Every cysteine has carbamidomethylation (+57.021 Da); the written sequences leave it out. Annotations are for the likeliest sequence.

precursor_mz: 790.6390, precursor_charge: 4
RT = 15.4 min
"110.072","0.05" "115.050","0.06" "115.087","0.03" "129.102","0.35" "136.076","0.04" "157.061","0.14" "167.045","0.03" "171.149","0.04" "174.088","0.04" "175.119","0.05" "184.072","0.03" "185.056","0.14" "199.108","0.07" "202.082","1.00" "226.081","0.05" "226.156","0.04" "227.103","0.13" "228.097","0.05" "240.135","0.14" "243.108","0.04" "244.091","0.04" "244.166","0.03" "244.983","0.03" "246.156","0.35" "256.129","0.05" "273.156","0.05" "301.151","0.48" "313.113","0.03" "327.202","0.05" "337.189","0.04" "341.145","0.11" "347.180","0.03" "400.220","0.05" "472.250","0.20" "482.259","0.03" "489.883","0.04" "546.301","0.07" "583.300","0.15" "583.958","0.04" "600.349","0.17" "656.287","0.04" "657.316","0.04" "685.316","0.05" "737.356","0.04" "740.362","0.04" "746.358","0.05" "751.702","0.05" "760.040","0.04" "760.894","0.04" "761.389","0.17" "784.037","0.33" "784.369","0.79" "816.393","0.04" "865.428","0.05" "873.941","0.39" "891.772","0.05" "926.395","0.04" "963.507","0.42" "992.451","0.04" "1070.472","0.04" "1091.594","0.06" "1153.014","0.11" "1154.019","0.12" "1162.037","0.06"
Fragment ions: 202.082 b2, 301.151 b3, 963.507 y8, 873.941 y15(2+), 246.156 y2, 472.250 y4, 600.349 y5, 185.056 b2-17, 227.103 internal-PE, 341.145 internal-PEN, 199.108 internal-PT, 546.301 y9(2+), 1091.594 y9, 226.081 internal-NE-18, 175.119 y1, 865.428 y15-17(2+), 273.156 a3, 110.072 imm(H), 400.220 b4, 891.772 y24(3+), 685.316 internal-PTKNED, 327.202 internal-PTK, 243.108 internal-NGA, 226.156 internal-KP, 760.894 y13(2+), 656.287 internal-PENSVE, 244.091 internal-NE, 174.088 a2, 482.259 y8(2+), 184.072 b2-18
Proposed sequence: SNVVSPTKNEDNGAPENSVEKPHEKPEAR
Confidence: fairly high
Elemental formula: C131H211N41O50
Calculated monoisotopic mass: 3158.5228 Da
Mass error: +1.3 ppm
Explained intensity: 57%
Cleavages seen: 12 of 28
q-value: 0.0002
Protein's organism: Homo sapiens
Neutral mass: 3158.527 Da

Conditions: Sample origin: Homo sapiens. Experimental condition: strain: HEK293T; material: cells; genotype: control shRNA; treatment: RAD52-FLAG bait; extract: anti-FLAG immunoprecipitation. Protein cleavage by trypsin. Mass spectrometer: Q Exactive. Fragmentation method: HCD.